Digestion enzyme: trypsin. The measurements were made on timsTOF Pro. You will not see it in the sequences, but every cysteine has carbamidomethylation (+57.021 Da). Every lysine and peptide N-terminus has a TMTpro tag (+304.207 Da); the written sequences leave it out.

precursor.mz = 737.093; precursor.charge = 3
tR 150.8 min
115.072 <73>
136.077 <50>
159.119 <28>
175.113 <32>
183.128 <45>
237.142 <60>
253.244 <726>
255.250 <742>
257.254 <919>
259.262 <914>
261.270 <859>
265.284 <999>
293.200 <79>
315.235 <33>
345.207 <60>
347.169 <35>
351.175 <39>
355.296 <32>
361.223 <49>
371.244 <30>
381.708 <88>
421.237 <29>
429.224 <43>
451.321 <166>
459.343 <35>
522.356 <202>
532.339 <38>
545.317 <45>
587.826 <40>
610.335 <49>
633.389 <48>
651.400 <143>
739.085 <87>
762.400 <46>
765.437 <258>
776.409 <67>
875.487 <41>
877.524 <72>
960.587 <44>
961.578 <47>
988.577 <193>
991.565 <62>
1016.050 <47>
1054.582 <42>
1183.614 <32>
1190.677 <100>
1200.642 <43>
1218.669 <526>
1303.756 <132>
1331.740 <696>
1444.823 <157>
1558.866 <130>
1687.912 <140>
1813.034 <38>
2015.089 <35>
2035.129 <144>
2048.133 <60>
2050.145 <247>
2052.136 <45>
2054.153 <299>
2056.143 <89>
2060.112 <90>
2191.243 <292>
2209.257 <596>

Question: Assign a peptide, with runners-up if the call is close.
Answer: ARDDLITELLNEAK
Assignment confidence: confident, 99%

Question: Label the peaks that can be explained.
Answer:
381.708  b4²⁺
451.321  y1
522.356  y2
545.317  b7²⁺
633.389  y3-H2O
651.400  y3
762.400  b4
765.437  y4
875.487  b5
988.577  b6
1200.642  b8-H2O
1218.669  b8
1303.756  a9
1331.740  b9
1444.823  b10
1558.866  b11
1687.912  b12
2209.257  parent

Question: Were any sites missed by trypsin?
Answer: 1 (after R2).

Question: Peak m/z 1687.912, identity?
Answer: The ion observed at m/z 1687.912 is b12. It represents the first 12 residues (ARDDLITELLNE), charge 1+.

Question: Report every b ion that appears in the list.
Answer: b4, b5, b6, b7, b8, b9, b10, b11 and b12.